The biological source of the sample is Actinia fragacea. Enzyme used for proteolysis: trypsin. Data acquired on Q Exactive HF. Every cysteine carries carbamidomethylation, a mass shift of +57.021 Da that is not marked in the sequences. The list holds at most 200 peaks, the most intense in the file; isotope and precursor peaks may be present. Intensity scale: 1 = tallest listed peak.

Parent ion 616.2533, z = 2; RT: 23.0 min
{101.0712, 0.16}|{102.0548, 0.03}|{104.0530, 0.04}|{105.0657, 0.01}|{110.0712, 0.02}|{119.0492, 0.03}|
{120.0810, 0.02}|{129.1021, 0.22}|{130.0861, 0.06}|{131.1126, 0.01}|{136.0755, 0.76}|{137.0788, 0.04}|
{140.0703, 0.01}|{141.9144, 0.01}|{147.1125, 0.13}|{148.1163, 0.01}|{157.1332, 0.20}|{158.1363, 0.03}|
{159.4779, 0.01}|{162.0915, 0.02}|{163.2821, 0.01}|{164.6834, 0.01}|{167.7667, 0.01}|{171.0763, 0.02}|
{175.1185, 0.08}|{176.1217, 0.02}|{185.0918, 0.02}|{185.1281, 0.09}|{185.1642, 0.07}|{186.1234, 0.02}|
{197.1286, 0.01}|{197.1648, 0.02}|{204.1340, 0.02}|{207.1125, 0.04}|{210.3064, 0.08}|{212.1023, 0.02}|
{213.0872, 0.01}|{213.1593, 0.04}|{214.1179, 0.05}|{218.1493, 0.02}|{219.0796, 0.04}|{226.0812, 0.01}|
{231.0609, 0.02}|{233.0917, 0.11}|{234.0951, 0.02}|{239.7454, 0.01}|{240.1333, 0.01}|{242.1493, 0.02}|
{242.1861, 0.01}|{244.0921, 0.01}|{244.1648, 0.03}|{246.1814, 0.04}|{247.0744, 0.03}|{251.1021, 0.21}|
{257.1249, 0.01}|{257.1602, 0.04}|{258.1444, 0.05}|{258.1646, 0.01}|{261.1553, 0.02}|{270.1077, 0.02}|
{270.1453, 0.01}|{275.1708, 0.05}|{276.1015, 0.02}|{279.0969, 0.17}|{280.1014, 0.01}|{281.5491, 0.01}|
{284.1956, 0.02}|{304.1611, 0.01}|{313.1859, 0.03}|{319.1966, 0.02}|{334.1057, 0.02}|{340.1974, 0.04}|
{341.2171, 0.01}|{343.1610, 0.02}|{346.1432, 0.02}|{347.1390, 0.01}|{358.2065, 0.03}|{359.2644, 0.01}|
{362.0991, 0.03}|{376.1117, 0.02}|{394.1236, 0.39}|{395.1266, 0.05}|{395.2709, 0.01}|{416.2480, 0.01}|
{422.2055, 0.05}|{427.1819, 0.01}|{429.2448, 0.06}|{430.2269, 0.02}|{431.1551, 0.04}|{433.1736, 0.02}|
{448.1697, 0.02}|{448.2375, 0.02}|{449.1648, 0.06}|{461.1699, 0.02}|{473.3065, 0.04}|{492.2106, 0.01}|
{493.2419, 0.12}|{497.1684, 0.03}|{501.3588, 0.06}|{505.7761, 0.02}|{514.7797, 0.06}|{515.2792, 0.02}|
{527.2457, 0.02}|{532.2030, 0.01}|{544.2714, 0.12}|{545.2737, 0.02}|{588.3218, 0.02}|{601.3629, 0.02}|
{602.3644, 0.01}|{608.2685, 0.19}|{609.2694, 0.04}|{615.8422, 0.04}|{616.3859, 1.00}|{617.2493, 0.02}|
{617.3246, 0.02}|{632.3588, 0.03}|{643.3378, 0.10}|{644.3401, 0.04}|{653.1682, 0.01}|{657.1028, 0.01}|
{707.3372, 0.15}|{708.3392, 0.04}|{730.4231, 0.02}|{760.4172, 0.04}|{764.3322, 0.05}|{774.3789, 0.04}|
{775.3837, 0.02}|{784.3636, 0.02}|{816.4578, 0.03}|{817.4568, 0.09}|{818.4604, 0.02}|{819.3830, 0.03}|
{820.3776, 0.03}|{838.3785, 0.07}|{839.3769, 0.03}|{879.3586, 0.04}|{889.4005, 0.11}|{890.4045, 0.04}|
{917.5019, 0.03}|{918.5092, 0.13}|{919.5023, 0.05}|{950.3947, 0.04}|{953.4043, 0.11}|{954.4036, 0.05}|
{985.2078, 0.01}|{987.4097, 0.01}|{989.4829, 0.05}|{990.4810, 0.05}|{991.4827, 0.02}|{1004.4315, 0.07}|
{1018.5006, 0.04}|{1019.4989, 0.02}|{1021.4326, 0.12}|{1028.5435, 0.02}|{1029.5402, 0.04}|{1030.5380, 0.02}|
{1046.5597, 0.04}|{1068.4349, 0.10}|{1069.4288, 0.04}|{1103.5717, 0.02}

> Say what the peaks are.
101.0712 imm(Q) | 104.0530 imm(M) | 129.1021 y1-18 | 130.0861 y1-17 | 136.0755 imm(Y) | 137.0788 imm(Y) iso1 | 147.1125 y1 | 148.1163 y1 iso1 | 219.0796 int AM(ox) | 231.0609 int DD | 247.0744 int DM | 251.1021 a2 | 257.1602 y2-18 | 258.1444 y2-17 | 258.1646 y2-18 iso1 | 275.1708 y2 | 276.1015 int M(ox)Q | 279.0969 b2 | 280.1014 b2 iso1 | 334.1057 int DAM(ox) | 346.1432 int DMV | 347.1390 int AM(ox)Q | 358.2065 y3-64 | 362.0991 int DDM | 376.1117 b3-18 | 394.1236 b3 | 395.1266 b3 iso1 | 422.2055 y3 | 429.2448 y4-64 | 433.1736 int VDAM(ox) | 461.1699 int DDMV | 493.2419 y4 | 544.2714 y5-64 | 545.2737 y5-64 iso1 | 608.2685 y5 | 609.2694 y5 iso1 | 643.3378 y6-64 | 644.3401 y6-64 iso1 | 707.3372 y6 | 708.3392 y6 iso1 | 774.3789 y7-64 | 775.3837 y7-64 iso1 | 838.3785 y7 | 839.3769 y7 iso1 | 889.4005 y8-64 | 890.4045 y8-64 iso1 | 953.4043 y8 | 954.4036 y8 iso1 | 1004.4315 y9-64 | 1068.4349 y9 | 1069.4288 y9 iso1

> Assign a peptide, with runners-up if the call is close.
YDDMVDAM(ox)QK
Probability correct: 99%
Another precursor seems to contribute: VNEEQAIETAK/2 at m/z 616.31, with 214.1179 b2 | 218.1493 y2 | 319.1966 y3 | 343.1610 b3 | 448.2375 y4 | 632.3588 y6 | 760.4172 y7 | 1018.5006 y9